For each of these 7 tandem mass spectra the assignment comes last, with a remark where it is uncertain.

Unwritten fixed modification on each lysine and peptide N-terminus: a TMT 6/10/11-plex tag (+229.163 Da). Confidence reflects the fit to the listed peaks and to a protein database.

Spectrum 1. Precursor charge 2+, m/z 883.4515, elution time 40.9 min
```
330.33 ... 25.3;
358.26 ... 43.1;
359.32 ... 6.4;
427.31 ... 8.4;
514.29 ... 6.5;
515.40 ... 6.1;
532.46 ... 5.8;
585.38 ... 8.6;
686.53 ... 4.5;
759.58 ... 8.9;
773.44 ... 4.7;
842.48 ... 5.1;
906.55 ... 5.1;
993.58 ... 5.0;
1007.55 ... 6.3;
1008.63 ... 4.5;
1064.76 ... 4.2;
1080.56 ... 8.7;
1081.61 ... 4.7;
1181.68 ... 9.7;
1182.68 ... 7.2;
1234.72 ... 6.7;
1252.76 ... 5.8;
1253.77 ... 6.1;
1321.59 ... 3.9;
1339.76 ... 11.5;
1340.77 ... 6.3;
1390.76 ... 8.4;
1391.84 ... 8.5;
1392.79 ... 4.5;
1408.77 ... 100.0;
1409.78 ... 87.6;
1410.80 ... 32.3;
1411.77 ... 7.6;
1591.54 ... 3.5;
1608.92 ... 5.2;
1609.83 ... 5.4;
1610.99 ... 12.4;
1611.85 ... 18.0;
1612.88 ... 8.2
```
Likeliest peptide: QS(-18.01)SATSSFGGLGGGSVR
Probability correct: 75%
Runners-up: QSS(-18.01)ATSSFGGLGGGSVR, probability 15%
Localization is not certain.
Source protein: Keratin, type I cytoskeletal 19 (KRT19, P08727)
Peak annotations (first sequence):
```
330.33 ... 25.3 [a1];
358.26 ... 43.1 [b1];
359.32 ... 6.4 [b1 M+1];
427.31 ... 8.4 [b2];
514.29 ... 6.5 [?];
515.40 ... 6.1 [?];
532.46 ... 5.8 [y6];
585.38 ... 8.6 [b4];
686.53 ... 4.5 [b5];
759.58 ... 8.9 [y9];
773.44 ... 4.7 [b6];
842.48 ... 5.1 [b7-H2O];
906.55 ... 5.1 [y10];
993.58 ... 5.0 [y11];
1007.55 ... 6.3 [b8];
1008.63 ... 4.5 [b8 M+1];
1064.76 ... 4.2 [b9];
1080.56 ... 8.7 [y12];
1081.61 ... 4.7 [y12 M+1];
1181.68 ... 9.7 [y13];
1182.68 ... 7.2 [y13 M+1];
1234.72 ... 6.7 [?];
1252.76 ... 5.8 [y14];
1253.77 ... 6.1 [?];
1321.59 ... 3.9 [y15-H2O];
1339.76 ... 11.5 [y15];
1340.77 ... 6.3 [y15 M+1];
1390.76 ... 8.4 [y16-H2O];
1391.84 ... 8.5 [y16-NH3];
1392.79 ... 4.5 [y16-NH3 M+1];
1408.77 ... 100.0 [y16];
1409.78 ... 87.6 [y16 M+1];
1410.80 ... 32.3 [?];
1411.77 ... 7.6 [?];
1591.54 ... 3.5 [?];
1608.92 ... 5.2 [?];
1609.83 ... 5.4 [?];
1610.99 ... 12.4 [?];
1611.85 ... 18.0 [?];
1612.88 ... 8.2 [?]
```

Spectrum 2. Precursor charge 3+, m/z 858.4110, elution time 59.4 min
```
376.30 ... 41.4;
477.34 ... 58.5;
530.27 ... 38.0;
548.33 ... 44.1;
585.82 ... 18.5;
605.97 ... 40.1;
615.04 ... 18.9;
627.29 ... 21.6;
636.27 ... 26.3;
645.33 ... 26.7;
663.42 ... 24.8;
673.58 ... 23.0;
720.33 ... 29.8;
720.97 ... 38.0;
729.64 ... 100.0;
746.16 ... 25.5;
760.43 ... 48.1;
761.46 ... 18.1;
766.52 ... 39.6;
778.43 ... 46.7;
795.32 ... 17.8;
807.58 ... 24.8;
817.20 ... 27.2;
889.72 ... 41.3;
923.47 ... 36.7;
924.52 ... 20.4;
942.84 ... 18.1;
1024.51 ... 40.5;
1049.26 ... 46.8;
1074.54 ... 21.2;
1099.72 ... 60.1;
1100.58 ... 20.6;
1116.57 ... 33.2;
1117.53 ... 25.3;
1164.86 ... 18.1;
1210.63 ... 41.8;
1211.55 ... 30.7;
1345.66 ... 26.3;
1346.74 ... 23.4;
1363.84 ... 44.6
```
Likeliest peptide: QYAN(-17.03)DNGVDGVWTYDDATK
Probability correct: 40%
Runners-up: QYANDN(-17.03)GVDGVWTYDDATK, probability 30%; Q(-17.03)YANDNGVDGVWTYDDATK, probability 20%
Localization is not certain.
Source protein: Immunoglobulin G-binding protein G (spg, P06654)
Peak annotations (first sequence):
```
376.30 ... 41.4 [y1];
477.34 ... 58.5 [y2];
530.27 ... 38.0 [?];
548.33 ... 44.1 [y3];
585.82 ... 18.5 [?];
605.97 ... 40.1 [?];
615.04 ... 18.9 [y8 2+ or b10-H2O 2+];
627.29 ... 21.6 [?];
636.27 ... 26.3 [?];
645.33 ... 26.7 [y4-H2O];
663.42 ... 24.8 [y4];
673.58 ... 23.0 [b11 2+];
720.33 ... 29.8 [?];
720.97 ... 38.0 [?];
729.64 ... 100.0 [?];
746.16 ... 25.5 [?];
760.43 ... 48.1 [y5-H2O];
761.46 ... 18.1 [y5-H2O M+1];
766.52 ... 39.6 [b12 2+];
778.43 ... 46.7 [y5];
795.32 ... 17.8 [?];
807.58 ... 24.8 [?];
817.20 ... 27.2 [b13 2+];
889.72 ... 41.3 [b14-H2O 2+];
923.47 ... 36.7 [?];
924.52 ... 20.4 [?];
942.84 ... 18.1 [y15 2+];
1024.51 ... 40.5 [?];
1049.26 ... 46.8 [b17 2+];
1074.54 ... 21.2 [b8];
1099.72 ... 60.1 [b18 2+];
1100.58 ... 20.6 [?];
1116.57 ... 33.2 [?];
1117.53 ... 25.3 [?];
1164.86 ... 18.1 [?];
1210.63 ... 41.8 [y8-H2O];
1211.55 ... 30.7 [y8-H2O M+1];
1345.66 ... 26.3 [b11];
1346.74 ... 23.4 [b11 M+1];
1363.84 ... 44.6 [?]
```

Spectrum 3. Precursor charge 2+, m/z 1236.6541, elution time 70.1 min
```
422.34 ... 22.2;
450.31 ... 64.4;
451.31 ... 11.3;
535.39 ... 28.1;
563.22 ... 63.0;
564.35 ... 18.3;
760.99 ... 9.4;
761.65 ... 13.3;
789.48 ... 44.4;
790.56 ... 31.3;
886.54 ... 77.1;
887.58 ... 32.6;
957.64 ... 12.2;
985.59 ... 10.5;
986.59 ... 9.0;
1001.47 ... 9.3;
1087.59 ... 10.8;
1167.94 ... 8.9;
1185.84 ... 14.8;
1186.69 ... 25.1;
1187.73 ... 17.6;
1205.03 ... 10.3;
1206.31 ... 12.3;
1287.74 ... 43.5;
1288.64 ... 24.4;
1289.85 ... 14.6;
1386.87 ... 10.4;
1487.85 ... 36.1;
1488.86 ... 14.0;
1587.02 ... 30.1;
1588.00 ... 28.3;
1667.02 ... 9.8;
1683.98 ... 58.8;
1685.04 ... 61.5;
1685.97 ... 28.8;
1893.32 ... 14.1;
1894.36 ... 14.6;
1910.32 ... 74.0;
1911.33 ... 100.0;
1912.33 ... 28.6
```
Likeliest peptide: GYLPEPVTVTWNS(-18.01)GTLTNGVR
Probability correct: 15%
Runners-up: GYLPEPVTVT(-18.01)WNSGTLTNGVR, probability 10%; GYLPEPVTVTWNSGT(-18.01)LTNGVR, probability 5%; GYLPEPVTVTWNSGTLT(-18.01)NGVR, probability 5%
Localization is not certain.
Peak annotations (first sequence):
```
422.34 ... 22.2 [a2];
450.31 ... 64.4 [b2];
451.31 ... 11.3 [b2 M+1];
535.39 ... 28.1 [a3];
563.22 ... 63.0 [?];
564.35 ... 18.3 [?];
760.99 ... 9.4 [?];
761.65 ... 13.3 [a5];
789.48 ... 44.4 [b5];
790.56 ... 31.3 [?];
886.54 ... 77.1 [y9 or b6];
887.58 ... 32.6 [?];
957.64 ... 12.2 [a7];
985.59 ... 10.5 [b7];
986.59 ... 9.0 [?];
1001.47 ... 9.3 [?];
1087.59 ... 10.8 [?];
1167.94 ... 8.9 [?];
1185.84 ... 14.8 [b9];
1186.69 ... 25.1 [y11];
1187.73 ... 17.6 [y11 M+1];
1205.03 ... 10.3 [?];
1206.31 ... 12.3 [?];
1287.74 ... 43.5 [y12];
1288.64 ... 24.4 [y12 M+1];
1289.85 ... 14.6 [?];
1386.87 ... 10.4 [y13];
1487.85 ... 36.1 [y14];
1488.86 ... 14.0 [y14 M+1];
1587.02 ... 30.1 [y15 or b12];
1588.00 ... 28.3 [?];
1667.02 ... 9.8 [y16-NH3];
1683.98 ... 58.8 [y16];
1685.04 ... 61.5 [y16 M+1];
1685.97 ... 28.8 [?];
1893.32 ... 14.1 [?];
1894.36 ... 14.6 [?];
1910.32 ... 74.0 [?];
1911.33 ... 100.0 [?];
1912.33 ... 28.6 [?]
```

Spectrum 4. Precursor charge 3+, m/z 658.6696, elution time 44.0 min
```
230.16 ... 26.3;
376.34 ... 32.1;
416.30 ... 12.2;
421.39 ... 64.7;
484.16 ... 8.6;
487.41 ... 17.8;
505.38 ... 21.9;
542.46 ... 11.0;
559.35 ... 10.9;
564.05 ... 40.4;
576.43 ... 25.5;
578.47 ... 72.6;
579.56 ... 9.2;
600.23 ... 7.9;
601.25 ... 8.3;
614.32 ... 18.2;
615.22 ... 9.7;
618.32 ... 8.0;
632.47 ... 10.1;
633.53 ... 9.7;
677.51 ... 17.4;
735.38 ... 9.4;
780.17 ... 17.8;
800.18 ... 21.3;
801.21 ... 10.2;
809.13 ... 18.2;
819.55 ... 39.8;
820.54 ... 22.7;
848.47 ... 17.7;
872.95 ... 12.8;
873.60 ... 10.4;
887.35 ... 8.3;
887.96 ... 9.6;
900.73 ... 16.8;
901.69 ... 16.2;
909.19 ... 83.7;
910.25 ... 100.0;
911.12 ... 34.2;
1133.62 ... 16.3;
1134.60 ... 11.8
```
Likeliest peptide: GETTTEAVDAATAEK + a sodium ion in place of a proton (+21.982 Da) (site open)
Probability correct: 90%
Source protein: Immunoglobulin G-binding protein G (spg, P06654)
Peak annotations:
```
230.16 ... 26.3 [?];
376.34 ... 32.1 [y1];
416.30 ... 12.2 [b2];
421.39 ... 64.7 [?];
484.16 ... 8.6 [?];
487.41 ... 17.8 [y2-H2O];
505.38 ... 21.9 [y2];
542.46 ... 11.0 [?];
559.35 ... 10.9 [y3-NH3];
564.05 ... 40.4 [y9 2+];
576.43 ... 25.5 [y3];
578.47 ... 72.6 [b9 2+];
579.56 ... 9.2 [?];
600.23 ... 7.9 [b4-H2O];
601.25 ... 8.3 [?];
614.32 ... 18.2 [?];
615.22 ... 9.7 [?];
618.32 ... 8.0 [b4];
632.47 ... 10.1 [?];
633.53 ... 9.7 [?];
677.51 ... 17.4 [y4];
735.38 ... 9.4 [b13 2+];
780.17 ... 17.8 [y13 2+];
800.18 ... 21.3 [b14 2+];
801.21 ... 10.2 [?];
809.13 ... 18.2 [?];
819.55 ... 39.8 [y6];
820.54 ... 22.7 [y6 M+1];
848.47 ... 17.7 [b6];
872.95 ... 12.8 [?];
873.60 ... 10.4 [?];
887.35 ... 8.3 [?];
887.96 ... 9.6 [?];
900.73 ... 16.8 [?];
901.69 ... 16.2 [?];
909.19 ... 83.7 [?];
910.25 ... 100.0 [?];
911.12 ... 34.2 [?];
1133.62 ... 16.3 [?];
1134.60 ... 11.8 [?]
```

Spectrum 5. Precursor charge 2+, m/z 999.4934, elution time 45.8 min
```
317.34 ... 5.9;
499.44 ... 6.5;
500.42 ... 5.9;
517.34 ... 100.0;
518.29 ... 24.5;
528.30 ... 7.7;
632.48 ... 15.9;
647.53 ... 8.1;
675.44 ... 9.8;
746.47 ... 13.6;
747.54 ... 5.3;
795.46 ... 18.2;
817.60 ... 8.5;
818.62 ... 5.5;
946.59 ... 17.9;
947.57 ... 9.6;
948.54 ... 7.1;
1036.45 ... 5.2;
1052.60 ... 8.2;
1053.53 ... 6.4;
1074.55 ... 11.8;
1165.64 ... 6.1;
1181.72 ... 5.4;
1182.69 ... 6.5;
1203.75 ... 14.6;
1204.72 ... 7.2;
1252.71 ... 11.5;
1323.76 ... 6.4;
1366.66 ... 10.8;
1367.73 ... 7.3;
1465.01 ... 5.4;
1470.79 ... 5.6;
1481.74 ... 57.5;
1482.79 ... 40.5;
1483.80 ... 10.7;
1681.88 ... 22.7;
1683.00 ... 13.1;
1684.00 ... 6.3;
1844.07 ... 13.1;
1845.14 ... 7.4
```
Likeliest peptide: SPNFAAEQEYN(+0.98)ATVAR
Probability correct: 99%
Matched intensity: 87% | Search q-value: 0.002 | Source protein: Lysine-specific demethylase 4C (KDM4C, Q9H3R0)
Peak annotations:
```
317.34 ... 5.9 [b1];
499.44 ... 6.5 [y5-H2O];
500.42 ... 5.9 [?];
517.34 ... 100.0 [y5];
518.29 ... 24.5 [y5 M+1];
528.30 ... 7.7 [b3];
632.48 ... 15.9 [y6];
647.53 ... 8.1 [a4];
675.44 ... 9.8 [b4];
746.47 ... 13.6 [b5];
747.54 ... 5.3 [b5 M+1];
795.46 ... 18.2 [y7];
817.60 ... 8.5 [b6];
818.62 ... 5.5 [b6 M+1];
946.59 ... 17.9 [b7];
947.57 ... 9.6 [b7 M+1];
948.54 ... 7.1 [?];
1036.45 ... 5.2 [?];
1052.60 ... 8.2 [y9];
1053.53 ... 6.4 [y9 M+1];
1074.55 ... 11.8 [b8];
1165.64 ... 6.1 [?];
1181.72 ... 5.4 [y10];
1182.69 ... 6.5 [?];
1203.75 ... 14.6 [b9];
1204.72 ... 7.2 [b9 M+1];
1252.71 ... 11.5 [y11];
1323.76 ... 6.4 [y12];
1366.66 ... 10.8 [b10];
1367.73 ... 7.3 [b10 M+1];
1465.01 ... 5.4 [?];
1470.79 ... 5.6 [y13];
1481.74 ... 57.5 [b11];
1482.79 ... 40.5 [b11 M+1];
1483.80 ... 10.7 [?];
1681.88 ... 22.7 [y15];
1683.00 ... 13.1 [y15 M+1];
1684.00 ... 6.3 [?];
1844.07 ... 13.1 [?];
1845.14 ... 7.4 [?]
```

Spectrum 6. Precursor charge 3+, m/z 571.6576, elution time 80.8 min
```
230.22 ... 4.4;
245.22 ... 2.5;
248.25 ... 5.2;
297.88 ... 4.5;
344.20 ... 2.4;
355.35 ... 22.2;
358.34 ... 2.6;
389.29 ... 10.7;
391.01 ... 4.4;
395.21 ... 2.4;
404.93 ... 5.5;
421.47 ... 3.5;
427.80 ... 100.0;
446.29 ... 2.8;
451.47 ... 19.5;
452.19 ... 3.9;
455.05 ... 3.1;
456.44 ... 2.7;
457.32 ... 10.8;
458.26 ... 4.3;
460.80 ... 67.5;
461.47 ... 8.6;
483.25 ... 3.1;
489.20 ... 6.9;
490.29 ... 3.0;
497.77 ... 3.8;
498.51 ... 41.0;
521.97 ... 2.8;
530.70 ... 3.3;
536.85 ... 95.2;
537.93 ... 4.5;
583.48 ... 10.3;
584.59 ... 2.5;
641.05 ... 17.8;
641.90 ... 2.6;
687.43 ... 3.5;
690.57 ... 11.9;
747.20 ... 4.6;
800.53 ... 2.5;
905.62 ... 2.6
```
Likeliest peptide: GAVHDVKDVLDS
Probability correct: 90%
Matched intensity: 80% | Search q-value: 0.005 | Source protein: Dermcidin (DCD, P81605) | Peptide ends: one end was not made by the enzyme
Peak annotations:
```
230.22 ... 4.4 [?];
245.22 ... 2.5 [?];
248.25 ... 5.2 [?];
297.88 ... 4.5 [b4 2+];
344.20 ... 2.4 [?];
355.35 ... 22.2 [b5 2+];
358.34 ... 2.6 [b2];
389.29 ... 10.7 [b7 3+];
391.01 ... 4.4 [?];
395.21 ... 2.4 [?];
404.93 ... 5.5 [b6 2+];
421.47 ... 3.5 [?];
427.80 ... 100.0 [b8 3+];
446.29 ... 2.8 [?];
451.47 ... 19.5 [?];
452.19 ... 3.9 [?];
455.05 ... 3.1 [?];
456.44 ... 2.7 [?];
457.32 ... 10.8 [b3];
458.26 ... 4.3 [b3 M+1];
460.80 ... 67.5 [b9 3+];
461.47 ... 8.6 [?];
483.25 ... 3.1 [?];
489.20 ... 6.9 [?];
490.29 ... 3.0 [?];
497.77 ... 3.8 [?];
498.51 ... 41.0 [b10 3+];
521.97 ... 2.8 [?];
530.70 ... 3.3 [?];
536.85 ... 95.2 [b11 3+];
537.93 ... 4.5 [?];
583.48 ... 10.3 [b7 2+];
584.59 ... 2.5 [?];
641.05 ... 17.8 [b8 2+];
641.90 ... 2.6 [?];
687.43 ... 3.5 [?];
690.57 ... 11.9 [b9 2+];
747.20 ... 4.6 [b10 2+];
800.53 ... 2.5 [?];
905.62 ... 2.6 [y6]
```

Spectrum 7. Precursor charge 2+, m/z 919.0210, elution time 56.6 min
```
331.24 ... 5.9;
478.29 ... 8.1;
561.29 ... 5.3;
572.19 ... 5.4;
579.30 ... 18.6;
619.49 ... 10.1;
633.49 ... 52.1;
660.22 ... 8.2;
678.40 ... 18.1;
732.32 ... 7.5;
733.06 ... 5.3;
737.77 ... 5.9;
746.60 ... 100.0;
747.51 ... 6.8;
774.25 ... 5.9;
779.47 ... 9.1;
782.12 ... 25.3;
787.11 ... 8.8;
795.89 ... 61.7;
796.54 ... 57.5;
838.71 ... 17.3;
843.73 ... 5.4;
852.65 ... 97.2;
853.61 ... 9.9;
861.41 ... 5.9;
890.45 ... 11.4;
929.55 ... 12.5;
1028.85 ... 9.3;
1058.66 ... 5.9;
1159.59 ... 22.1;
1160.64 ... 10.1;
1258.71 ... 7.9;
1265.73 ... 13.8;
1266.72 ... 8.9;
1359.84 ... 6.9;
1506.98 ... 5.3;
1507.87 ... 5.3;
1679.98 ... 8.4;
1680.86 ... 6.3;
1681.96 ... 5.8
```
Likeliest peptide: TFTVTEKPEVID
Probability correct: 99%
Matched intensity: 71% | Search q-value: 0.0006 | Source protein: Immunoglobulin G-binding protein G (spg, P06654) | Peptide ends: one end was not made by the enzyme
Peak annotations:
```
331.24 ... 5.9 [b1];
478.29 ... 8.1 [b2];
561.29 ... 5.3 [b3-H2O];
572.19 ... 5.4 [y5];
579.30 ... 18.6 [b3];
619.49 ... 10.1 [?];
633.49 ... 52.1 [b7 2+];
660.22 ... 8.2 [?];
678.40 ... 18.1 [b4];
732.32 ... 7.5 [?];
733.06 ... 5.3 [?];
737.77 ... 5.9 [?];
746.60 ... 100.0 [b9 2+];
747.51 ... 6.8 [?];
774.25 ... 5.9 [?];
779.47 ... 9.1 [b5];
782.12 ... 25.3 [?];
787.11 ... 8.8 [b10-H2O 2+];
795.89 ... 61.7 [b10 2+];
796.54 ... 57.5 [?];
838.71 ... 17.3 [?];
843.73 ... 5.4 [?];
852.65 ... 97.2 [b11 2+];
853.61 ... 9.9 [?];
861.41 ... 5.9 [?];
890.45 ... 11.4 [b6-H2O];
929.55 ... 12.5 [y6];
1028.85 ... 9.3 [?];
1058.66 ... 5.9 [y7];
1159.59 ... 22.1 [y8];
1160.64 ... 10.1 [y8 M+1];
1258.71 ... 7.9 [y9];
1265.73 ... 13.8 [b7];
1266.72 ... 8.9 [b7 M+1];
1359.84 ... 6.9 [y10];
1506.98 ... 5.3 [y11];
1507.87 ... 5.3 [y11 M+1];
1679.98 ... 8.4 [?];
1680.86 ... 6.3 [?];
1681.96 ... 5.8 [?]
```

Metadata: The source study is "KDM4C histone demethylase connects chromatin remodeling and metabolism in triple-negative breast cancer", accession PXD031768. Taxonomy: Homo sapiens. KDM4C chromatin immunoprecipitation on magnetic beads, on-bead trypsin digestion, C18 cleanup, TMT-10plex labelling, high-pH reversed-phase fractionation, Dionex Ultimate 3000 UHPLC with LTQ Orbitrap Velos. Experimental condition: extract: KDM4C chromatin immunoprecipitation (RIME). For digestion, trypsin was used. Fragmentation: CID; instrument: LTQ Orbitrap Velos. MS2 resolution: low (0.5 m/z tolerance).